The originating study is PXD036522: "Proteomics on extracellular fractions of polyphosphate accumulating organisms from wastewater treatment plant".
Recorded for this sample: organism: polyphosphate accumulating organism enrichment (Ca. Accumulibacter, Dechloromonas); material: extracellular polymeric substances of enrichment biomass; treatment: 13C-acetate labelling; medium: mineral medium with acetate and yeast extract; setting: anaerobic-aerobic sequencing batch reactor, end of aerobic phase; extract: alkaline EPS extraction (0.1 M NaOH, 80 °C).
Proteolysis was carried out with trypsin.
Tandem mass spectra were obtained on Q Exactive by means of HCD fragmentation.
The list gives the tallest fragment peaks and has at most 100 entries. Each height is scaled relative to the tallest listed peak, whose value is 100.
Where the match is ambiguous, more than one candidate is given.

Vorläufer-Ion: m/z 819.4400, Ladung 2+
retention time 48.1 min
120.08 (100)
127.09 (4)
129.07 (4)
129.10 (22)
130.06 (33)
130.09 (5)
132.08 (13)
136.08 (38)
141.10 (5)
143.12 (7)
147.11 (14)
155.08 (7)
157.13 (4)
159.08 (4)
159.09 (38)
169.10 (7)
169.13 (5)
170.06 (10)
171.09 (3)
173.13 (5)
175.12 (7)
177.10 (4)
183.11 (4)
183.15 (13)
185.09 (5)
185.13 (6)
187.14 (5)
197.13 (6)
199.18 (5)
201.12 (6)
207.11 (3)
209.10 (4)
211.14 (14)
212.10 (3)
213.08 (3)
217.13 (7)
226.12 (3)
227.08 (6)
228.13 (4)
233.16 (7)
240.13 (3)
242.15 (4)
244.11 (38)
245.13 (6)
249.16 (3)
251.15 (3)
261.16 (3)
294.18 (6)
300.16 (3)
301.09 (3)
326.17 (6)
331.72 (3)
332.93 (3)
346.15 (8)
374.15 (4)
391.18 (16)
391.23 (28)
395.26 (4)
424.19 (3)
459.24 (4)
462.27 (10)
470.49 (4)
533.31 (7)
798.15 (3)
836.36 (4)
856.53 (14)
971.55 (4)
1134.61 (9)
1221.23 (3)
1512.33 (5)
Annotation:
- 147.11: y(1)
- 294.18: y(2)
- 391.23: y(3)
- 462.27: y(4)
- 533.31: y(5)
- 856.53: y(8)
- 971.55: y(9)
- 1134.61: y(10)
- 244.11: b(2)
- 391.18: b(3)
- 129.10: y(1)-18
- 130.09: y(1)-17
- 141.10: int. AP-28
- 157.13: int. IA-28
- 169.10: int. AP
- 183.15: int. PL-28
- 185.09: int. DP-28
- 185.13: int. IA
- 211.14: int. PL
- 213.08: int. DP
- 217.13: int. PF-28
- 233.16: int. FL-28
- 240.13: int. AAP
- 245.13: int. PF
- 261.16: int. FL
- 326.17: int. DPL
- 395.26: int. PLIA
- 120.08: Imm-F
- 136.08: Imm-Y
- 159.09: Imm-W
Shortlist: {"WGFLYDPLIAAPFK": "99%"}
Mods: none; Formula: C84H116N16O18; Calculated monoisotopic mass: 1636.8654 Da; Backbone bonds with an ion: 10 of 13; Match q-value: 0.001; Order taken from the database: W1-G2, P7-I9